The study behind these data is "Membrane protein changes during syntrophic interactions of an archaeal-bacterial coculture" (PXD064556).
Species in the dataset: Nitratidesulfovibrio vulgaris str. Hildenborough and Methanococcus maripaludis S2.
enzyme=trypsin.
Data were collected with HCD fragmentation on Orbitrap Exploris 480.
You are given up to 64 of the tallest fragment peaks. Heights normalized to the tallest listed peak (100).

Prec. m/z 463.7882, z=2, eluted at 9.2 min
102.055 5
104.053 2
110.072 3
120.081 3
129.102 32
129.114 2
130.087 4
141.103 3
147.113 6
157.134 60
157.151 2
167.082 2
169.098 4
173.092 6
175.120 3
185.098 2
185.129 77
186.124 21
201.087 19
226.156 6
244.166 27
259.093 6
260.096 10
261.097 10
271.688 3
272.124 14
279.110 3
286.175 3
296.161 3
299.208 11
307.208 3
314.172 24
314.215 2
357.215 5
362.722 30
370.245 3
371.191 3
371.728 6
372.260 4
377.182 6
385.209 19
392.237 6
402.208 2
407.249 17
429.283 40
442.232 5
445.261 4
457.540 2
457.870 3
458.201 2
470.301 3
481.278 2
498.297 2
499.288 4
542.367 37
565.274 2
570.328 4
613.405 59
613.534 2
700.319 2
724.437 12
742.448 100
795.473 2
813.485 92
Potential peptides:
  IAEALGKPK (99%)
PTMs: none
Chemical formula: C42H75N11O12
Calculated mass: 925.5597 Da
Share of listed intensity explained: 88%
Cleavages seen: 8 of 8
Species: Methanococcus maripaludis
Observed mass: 925.562 Da
Order taken from the database: none
Marked peaks: 102.055 -> E immonium, 129.102 -> y1-H2O, 130.087 -> y1-NH3, 147.113 -> y1, 157.134 -> a2, 173.092 -> int(AE-CO), 185.129 -> b2, 186.124 -> int(GK), 201.087 -> int(AE), 226.156 -> y2-H2O, 244.166 -> y2, 271.688 -> y5^2+, 272.124 -> int(AEA), 286.175 -> a3, 296.161 -> b3-H2O, 299.208 -> int(LGK), 307.208 -> y6^2+, 314.172 -> b3, 357.215 -> a4, 362.722 -> y7-H2O^2+, 370.245 -> int(ALGK), 371.191 -> int(EALG), 371.728 -> y7^2+, 372.260 -> y3, 385.209 -> b4, 407.249 -> y8^2+, 429.283 -> y4, 470.301 -> a5, 498.297 -> b5, 542.367 -> y5, 613.405 -> y6, 724.437 -> y7-H2O, 742.448 -> y7, 795.473 -> y8-H2O, 813.485 -> y8